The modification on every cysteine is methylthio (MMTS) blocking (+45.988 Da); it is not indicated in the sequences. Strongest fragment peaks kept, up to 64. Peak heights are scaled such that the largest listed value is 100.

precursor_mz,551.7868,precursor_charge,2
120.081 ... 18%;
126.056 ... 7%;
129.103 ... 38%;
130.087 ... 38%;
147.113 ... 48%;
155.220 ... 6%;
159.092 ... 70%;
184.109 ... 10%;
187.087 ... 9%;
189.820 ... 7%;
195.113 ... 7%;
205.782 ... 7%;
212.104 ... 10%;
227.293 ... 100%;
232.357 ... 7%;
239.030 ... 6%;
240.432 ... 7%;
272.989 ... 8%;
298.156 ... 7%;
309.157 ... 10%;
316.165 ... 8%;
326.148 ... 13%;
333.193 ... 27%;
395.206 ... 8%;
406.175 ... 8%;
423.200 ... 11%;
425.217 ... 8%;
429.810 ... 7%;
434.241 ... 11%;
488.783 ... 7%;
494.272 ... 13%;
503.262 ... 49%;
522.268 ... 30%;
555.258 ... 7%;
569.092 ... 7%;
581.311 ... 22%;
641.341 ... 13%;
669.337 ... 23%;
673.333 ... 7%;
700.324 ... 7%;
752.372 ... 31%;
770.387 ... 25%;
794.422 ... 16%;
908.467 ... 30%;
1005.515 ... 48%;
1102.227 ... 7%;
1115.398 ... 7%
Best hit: PPNNVFTWK, firm
PTMs: none | Calculated monoisotopic mass: 1101.5607 Da | Backbone bonds with an ion: 8 of 8 | Precursor neutral mass: 1101.559 Da | Specificity: one end was not made by the enzyme
Labelled peaks: 147.113 y1 +K | 333.193 y2 +W | 434.241 y3 +T | 581.311 y4 +F | 794.422 y6 +NV | 908.467 y7 +N | 1005.515 y8 +P | 503.262 y8^2 | 195.113 b2 +PP | 309.157 b3 +N | 423.200 b4 +N | 522.268 b5 +V | 669.337 b6 +F | 770.387 b7 +T | 129.103 y1-H2O | 130.087 y1-NH3 | 316.165 y2-NH3 | 406.175 b4-NH3 | 752.372 b7-H2O | 395.206 a4 | 494.272 a5 | 641.341 a6 | 184.109 internal PN-CO | 212.104 internal PN | 326.148 internal PNN | 425.217 internal PNNV | 673.333 internal PNNVFT | 120.081 F immonium | 159.092 W immonium

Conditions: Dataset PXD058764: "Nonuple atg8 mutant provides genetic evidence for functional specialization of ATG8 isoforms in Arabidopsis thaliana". Taxonomy: Arabidopsis thaliana. The sample: strain: Col-0; material: seedlings, 7-day-old; extract: streptavidin pull-down of biotinylated proteins, on-bead trypsin digest. The peptides come from proteins digested with trypsin. MS2 spectra: HCD, acquired on Orbitrap Exploris 480.